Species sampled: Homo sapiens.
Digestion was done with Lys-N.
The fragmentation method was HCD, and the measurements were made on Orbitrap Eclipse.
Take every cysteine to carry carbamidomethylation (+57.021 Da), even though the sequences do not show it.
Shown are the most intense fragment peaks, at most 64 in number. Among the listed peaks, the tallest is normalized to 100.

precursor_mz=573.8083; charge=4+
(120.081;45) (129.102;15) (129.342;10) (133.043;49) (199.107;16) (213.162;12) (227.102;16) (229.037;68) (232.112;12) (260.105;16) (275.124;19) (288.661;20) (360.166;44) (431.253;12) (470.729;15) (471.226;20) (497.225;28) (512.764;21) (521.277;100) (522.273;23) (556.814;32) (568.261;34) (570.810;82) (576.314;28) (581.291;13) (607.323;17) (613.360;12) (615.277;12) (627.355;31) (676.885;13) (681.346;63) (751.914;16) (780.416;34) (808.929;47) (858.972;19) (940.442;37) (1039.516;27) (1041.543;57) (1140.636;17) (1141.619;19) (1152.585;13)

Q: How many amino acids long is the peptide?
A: Its length is 20 residues.

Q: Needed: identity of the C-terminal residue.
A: The residue is glycine (G).

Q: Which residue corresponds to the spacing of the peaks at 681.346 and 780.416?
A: The spacing comes out at 99.070. That corresponds to valine (V), residue mass 99.068.

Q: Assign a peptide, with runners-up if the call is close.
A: PENFRLLGNVLVCVLAHHFG (confident)

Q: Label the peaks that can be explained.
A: y3+ (360.166); y4+ (497.225); y5+ (568.261); y6+ (681.346); y7+ (780.416); y8+ (940.442); y8++ (470.729); y9+ (1039.516); y10+ (1152.585); b2+ (227.102); b9+ (1041.543); b9++ (521.277); b10++ (570.810); b11++ (627.355); b12++ (676.885); b9-NH3++ (512.764); a2+ (199.107); int(VC-CO) (232.112); int(VC) (260.105); int(HH) (275.124); F immonium (120.081); C(cam) immonium (133.043)

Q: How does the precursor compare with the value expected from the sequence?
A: Theory gives m/z 573.8072; the error is then +1.9 ppm.

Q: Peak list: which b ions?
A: b2, b9, b10, b11 and b12.

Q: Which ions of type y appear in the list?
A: y3, y4, y5, y6, y7, y8, y9 and y10.